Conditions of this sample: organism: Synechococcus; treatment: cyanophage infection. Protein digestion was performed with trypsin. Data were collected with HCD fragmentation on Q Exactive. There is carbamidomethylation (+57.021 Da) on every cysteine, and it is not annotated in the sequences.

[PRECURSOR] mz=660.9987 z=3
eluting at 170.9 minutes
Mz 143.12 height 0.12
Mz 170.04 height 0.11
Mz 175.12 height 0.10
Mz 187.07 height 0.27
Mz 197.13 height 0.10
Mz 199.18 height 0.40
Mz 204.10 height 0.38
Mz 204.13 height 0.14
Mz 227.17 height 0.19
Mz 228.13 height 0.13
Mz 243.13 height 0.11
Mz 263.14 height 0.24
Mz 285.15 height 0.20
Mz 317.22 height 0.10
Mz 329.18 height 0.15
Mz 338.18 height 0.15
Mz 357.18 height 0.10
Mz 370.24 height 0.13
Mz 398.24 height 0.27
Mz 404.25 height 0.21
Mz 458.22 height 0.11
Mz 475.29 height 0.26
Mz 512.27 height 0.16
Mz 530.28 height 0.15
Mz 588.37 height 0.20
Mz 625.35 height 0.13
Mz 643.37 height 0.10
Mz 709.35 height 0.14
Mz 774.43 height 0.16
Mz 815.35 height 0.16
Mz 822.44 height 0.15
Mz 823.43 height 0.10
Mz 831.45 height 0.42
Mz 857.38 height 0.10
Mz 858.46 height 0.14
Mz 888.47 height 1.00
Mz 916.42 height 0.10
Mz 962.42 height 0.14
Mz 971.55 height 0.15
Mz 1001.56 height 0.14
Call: unknown